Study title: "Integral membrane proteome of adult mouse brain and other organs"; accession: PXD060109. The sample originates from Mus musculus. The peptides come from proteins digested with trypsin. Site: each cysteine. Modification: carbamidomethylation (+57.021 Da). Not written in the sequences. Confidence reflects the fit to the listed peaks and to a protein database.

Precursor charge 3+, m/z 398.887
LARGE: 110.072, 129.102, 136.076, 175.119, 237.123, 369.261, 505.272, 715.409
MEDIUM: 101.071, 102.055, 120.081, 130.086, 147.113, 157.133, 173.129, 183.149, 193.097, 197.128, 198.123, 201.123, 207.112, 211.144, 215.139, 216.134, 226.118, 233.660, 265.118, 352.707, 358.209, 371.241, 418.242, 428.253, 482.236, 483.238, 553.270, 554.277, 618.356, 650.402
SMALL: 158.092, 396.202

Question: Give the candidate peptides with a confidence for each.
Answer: TYSKPISGSVR
Confidence: 99%

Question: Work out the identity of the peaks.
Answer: 715.41 -> y7, 237.12 -> a2, 505.27 -> y5, 136.08 -> immonium Y, 175.12 -> y1, 183.15 -> PI-CO internal, 216.13 -> SK internal, 358.21 -> y7²⁺, 418.24 -> y4, 618.36 -> y6, 201.12 -> IS internal, 211.14 -> PI internal, 198.12 -> SK-H2O internal, 173.13 -> IS-CO internal, 265.12 -> b2, 158.09 -> y1-NH3

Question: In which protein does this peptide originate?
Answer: Receptor-type tyrosine-protein phosphatase beta (Ptprb, B2RU80), residues 1343 to 1353.

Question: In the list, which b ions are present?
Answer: b2.